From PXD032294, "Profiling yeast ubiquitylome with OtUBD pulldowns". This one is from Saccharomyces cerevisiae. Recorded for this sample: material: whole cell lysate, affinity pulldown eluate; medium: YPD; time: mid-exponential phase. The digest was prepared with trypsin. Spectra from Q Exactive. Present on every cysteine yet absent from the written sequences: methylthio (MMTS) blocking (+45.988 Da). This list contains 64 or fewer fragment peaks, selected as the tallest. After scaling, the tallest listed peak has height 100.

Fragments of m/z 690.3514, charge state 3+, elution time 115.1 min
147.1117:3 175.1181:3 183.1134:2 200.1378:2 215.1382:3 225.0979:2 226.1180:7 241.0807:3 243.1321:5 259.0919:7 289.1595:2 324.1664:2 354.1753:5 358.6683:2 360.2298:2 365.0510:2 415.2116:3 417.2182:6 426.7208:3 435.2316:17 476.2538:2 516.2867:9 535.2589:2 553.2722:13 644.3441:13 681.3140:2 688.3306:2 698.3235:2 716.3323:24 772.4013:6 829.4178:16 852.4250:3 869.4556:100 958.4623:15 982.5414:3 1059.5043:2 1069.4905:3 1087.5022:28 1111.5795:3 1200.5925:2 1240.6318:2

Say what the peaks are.
175.1181 y1, 215.1382 internal LE-CO, 225.0979 b2, 226.1180 internal PQ, 241.0807 internal EE-H2O, 243.1321 internal LE, 259.0919 internal EE, 289.1595 y2, 324.1664 b3, 354.1753 internal PQQ, 358.6683 b6(2+), 415.2116 b7(2+), 417.2182 y3, 426.7208 y7-NH3(2+), 435.2316 y7(2+), 516.2867 y4, 535.2589 b5-H2O, 553.2722 b5, 644.3441 y5, 698.3235 b6-H2O, 716.3323 b6, 772.4013 y6, 829.4178 b7, 852.4250 y7-NH3, 869.4556 y7, 958.4623 b8, 982.5414 y8, 1059.5043 a9, 1069.4905 b9-H2O, 1087.5022 b9, 1111.5795 y9, 1200.5925 b10, 1240.6318 y10

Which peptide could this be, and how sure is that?
HSVTQYLEEIPQQVQNR
Estimated confidence: 0.99